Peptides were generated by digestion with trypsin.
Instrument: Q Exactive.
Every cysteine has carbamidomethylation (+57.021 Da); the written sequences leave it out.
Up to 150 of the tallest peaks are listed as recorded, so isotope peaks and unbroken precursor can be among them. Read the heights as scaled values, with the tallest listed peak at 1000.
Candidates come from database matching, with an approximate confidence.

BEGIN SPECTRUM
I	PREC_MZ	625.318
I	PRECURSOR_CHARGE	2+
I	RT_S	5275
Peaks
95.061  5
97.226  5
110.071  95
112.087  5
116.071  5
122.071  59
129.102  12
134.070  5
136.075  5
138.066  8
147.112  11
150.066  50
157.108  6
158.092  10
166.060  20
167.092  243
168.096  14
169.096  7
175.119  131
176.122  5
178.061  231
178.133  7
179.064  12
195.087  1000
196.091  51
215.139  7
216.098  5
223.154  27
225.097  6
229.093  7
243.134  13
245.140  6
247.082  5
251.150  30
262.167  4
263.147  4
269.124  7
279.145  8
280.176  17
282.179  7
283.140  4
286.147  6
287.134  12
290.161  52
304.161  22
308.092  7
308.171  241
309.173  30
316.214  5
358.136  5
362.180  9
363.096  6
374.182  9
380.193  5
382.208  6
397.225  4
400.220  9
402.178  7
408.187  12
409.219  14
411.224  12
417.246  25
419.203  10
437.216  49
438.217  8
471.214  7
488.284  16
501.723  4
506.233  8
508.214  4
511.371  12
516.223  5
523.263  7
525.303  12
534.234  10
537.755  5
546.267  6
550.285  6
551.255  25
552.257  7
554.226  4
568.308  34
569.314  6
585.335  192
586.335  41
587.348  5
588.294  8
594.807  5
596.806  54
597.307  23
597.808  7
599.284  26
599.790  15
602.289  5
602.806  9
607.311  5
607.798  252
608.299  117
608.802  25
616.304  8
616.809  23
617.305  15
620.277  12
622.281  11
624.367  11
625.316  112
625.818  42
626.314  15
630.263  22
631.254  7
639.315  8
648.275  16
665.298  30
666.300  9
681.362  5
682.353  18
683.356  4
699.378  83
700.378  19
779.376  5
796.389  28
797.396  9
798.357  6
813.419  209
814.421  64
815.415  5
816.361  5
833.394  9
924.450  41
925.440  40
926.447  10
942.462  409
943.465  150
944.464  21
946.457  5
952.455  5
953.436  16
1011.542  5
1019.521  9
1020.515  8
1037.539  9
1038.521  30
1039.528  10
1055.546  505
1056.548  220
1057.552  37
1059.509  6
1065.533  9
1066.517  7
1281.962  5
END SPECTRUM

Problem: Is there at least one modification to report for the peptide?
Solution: None.

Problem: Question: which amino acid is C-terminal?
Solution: It is arginine (R).

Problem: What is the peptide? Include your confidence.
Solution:
1. GHLENNPALER	99%

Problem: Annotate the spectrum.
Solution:
m/z 175.119: y1
m/z 304.161: y2
m/z 417.246: y3
m/z 488.284: y4
m/z 585.335: y5
m/z 699.378: y6
m/z 813.419: y7
m/z 942.462: y8
m/z 1055.546: y9
m/z 596.806: y10++
m/z 195.087: b2
m/z 308.171: b3
m/z 437.216: b4
m/z 551.255: b5
m/z 665.298: b6
m/z 833.394: b8
m/z 157.108: y1-H2O
m/z 158.092: y1-NH3
m/z 286.147: y2-H2O
m/z 287.134: y2-NH3
m/z 400.220: y3-NH3
m/z 568.308: y5-NH3
m/z 681.362: y6-H2O
m/z 682.353: y6-NH3
m/z 796.389: y7-NH3
m/z 924.450: y8-H2O
m/z 925.440: y8-NH3
m/z 1037.539: y9-H2O
m/z 1038.521: y9-NH3
m/z 588.294: y10-NH3++
m/z 290.161: b3-H2O
m/z 419.203: b4-H2O
m/z 534.234: b5-NH3
m/z 648.275: b6-NH3
m/z 816.361: b8-NH3
m/z 167.092: a2
m/z 280.176: a3
m/z 409.219: a4
m/z 523.263: a5
m/z 616.809: prec-NH3++
m/z 625.316: prec++
m/z 169.096: internal PA
m/z 215.139: internal LE-CO
m/z 223.154: internal HL-CO
m/z 229.093: internal NN
m/z 243.134: internal LE
m/z 251.150: internal HL
m/z 282.179: internal PAL
m/z 283.140: internal NPA
m/z 358.136: internal ENN
m/z 362.180: internal HLE-H2O
m/z 380.193: internal HLE
m/z 411.224: internal PALE
m/z 110.071: imm(H)
m/z 112.087: imm(R-NH3)
m/z 168.096: a2 13C
m/z 176.122: y1 13C
m/z 196.091: b2 13C
m/z 309.173: b3 13C
m/z 438.217: b4 13C
m/z 552.257: b5 13C
m/z 569.314: y5-NH3 13C
m/z 586.335: y5 13C
m/z 597.307: y10++ 13C
m/z 597.808: y10++ 13C2
m/z 625.818: prec++ 13C
m/z 666.300: b6 13C
m/z 683.356: y6-NH3 13C
m/z 700.378: y6 13C
m/z 797.396: y7-NH3 13C
m/z 814.421: y7 13C
m/z 926.447: y8-NH3 13C
m/z 943.465: y8 13C
m/z 944.464: y8 13C2
m/z 1039.528: y9-NH3 13C
m/z 1056.548: y9 13C
m/z 1057.552: y9 13C2